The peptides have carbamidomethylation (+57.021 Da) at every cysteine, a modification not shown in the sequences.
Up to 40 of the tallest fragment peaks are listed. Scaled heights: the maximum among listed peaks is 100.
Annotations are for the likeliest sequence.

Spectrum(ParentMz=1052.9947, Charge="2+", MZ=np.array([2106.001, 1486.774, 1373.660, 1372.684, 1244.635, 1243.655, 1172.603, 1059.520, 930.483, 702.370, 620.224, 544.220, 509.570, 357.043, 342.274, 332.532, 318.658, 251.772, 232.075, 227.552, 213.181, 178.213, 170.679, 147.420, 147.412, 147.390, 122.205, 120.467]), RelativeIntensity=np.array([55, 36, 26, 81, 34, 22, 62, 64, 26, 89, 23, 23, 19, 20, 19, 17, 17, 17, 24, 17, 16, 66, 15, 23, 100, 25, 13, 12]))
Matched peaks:
  232.08 b2
  620.22 b5
  702.37 y5
  930.48 y7
  1059.52 y8
  1172.60 y9
  1243.66 y10
  1372.68 y11
Match: ACEQMIEALELDHNLYR [99%]
Modifications: only the fixed ones | Formula: C89H141N25O30S2 | Theoretical neutral mass: 2103.9718 Da | Matched intensity: 41% | Backbone bonds with an ion: 8 of 16 | Precursor neutral mass: 2103.975 Da

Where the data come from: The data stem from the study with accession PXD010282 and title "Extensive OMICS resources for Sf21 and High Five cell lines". The study covers Spodoptera frugiperda and Trichoplusia ni. Recorded for this sample: strain: High Five; material: cells; extract: tryptic peptides, high pH reversed-phase prefractionated; method: MaxQuant Andromeda peak list, HCD FTMS. Digestion of the proteins employed trypsin. Multiply charged fragments may be listed at their singly charged m/z, since the data were charge-deconvoluted.